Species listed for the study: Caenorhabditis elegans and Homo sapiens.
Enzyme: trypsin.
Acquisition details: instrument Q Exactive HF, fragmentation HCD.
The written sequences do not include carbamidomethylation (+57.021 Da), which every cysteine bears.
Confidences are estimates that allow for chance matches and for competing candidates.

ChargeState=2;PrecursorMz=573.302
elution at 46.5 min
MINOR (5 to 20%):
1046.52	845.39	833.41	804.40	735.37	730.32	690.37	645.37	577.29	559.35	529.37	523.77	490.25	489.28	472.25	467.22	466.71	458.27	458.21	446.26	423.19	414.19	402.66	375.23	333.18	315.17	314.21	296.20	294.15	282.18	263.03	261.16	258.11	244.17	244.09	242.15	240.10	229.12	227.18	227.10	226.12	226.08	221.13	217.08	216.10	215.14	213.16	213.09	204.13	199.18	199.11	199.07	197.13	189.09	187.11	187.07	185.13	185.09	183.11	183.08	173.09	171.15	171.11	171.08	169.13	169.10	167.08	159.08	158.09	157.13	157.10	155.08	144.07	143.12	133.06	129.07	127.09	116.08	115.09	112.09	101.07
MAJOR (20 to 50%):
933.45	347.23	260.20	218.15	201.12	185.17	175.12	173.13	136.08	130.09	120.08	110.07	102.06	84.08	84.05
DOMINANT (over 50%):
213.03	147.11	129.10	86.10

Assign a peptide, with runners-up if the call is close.
VLEWREEGK [highly likely]

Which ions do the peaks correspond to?
imm L/I 86.10
y1-H2O 129.10
y1 147.11
imm E 102.06
imm K-NH3 84.08
a2 185.17
y1-NH3 130.09
y7 933.45
imm E-H2O 84.05
y8 2+ 523.77
b2 213.16
a3 314.21
y6 804.40
y3 333.18
y2 204.13
y2-NH3 187.11
y7 2+ 467.22
y8 1046.52
y3-H2O 315.17
imm R-NH3 112.09

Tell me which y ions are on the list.
y1, y2, y3, y6, y7 and y8.

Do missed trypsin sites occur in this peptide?
The number of missed sites is 1: after R5.

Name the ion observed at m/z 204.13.
The annotation at m/z 204.13 is y2, which stands for the last 2 residues (GK), charge 1+.